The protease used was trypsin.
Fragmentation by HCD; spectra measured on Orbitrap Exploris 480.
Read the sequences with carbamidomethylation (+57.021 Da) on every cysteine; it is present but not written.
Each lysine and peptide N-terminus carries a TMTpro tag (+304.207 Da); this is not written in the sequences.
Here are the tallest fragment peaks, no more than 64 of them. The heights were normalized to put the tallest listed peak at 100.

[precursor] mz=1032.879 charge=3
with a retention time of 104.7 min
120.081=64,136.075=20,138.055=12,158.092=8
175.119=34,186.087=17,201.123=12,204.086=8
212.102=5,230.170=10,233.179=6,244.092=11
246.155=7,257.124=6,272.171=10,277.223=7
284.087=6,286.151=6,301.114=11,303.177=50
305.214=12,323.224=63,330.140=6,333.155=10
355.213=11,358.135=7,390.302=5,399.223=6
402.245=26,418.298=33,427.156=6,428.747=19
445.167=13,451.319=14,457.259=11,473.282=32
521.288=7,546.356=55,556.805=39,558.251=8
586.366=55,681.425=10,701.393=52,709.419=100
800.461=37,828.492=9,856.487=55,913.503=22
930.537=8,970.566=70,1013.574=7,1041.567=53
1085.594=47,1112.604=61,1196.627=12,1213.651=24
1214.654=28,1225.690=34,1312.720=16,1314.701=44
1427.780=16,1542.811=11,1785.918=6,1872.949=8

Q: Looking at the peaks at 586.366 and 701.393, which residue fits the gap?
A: That is a gap of 115.027, so it matches aspartate (D) (residue mass 115.027).

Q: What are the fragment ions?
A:
175.12: y1
246.16: y2
303.18: y3
402.25: y4
473.28: y5
586.37: y6
701.39: y7
800.46: y8
970.57: y10
1085.59: y11
1213.65: y12
1314.70: y13
1427.78: y14
1542.81: y15
418.30: b1
546.36: b2
709.42: b3
856.49: b4
913.50: b5
1041.57: b6
1112.60: b7
1225.69: b8
1312.72: b9
158.09: y1-NH3
286.15: y3-NH3
1196.63: y12-NH3
390.30: a1
681.43: a3
828.49: a4
1013.57: a6
186.09: int(GQ)
201.12: int(LS)
244.09: int(QD)
257.12: int(GQA)
301.11: int(GQD)
330.14: int(SGGQ)
333.16: int(FGQ)
358.14: int(GGQD)
399.22: int(VDLA)
120.08: F immonium
136.08: Y immonium
305.21: cleaved tag
1214.65: y12 13C

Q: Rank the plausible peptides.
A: LQYFGQALSGGQDLTQDGLVDLAVGAR
Certainty: 99%
Close rivals: none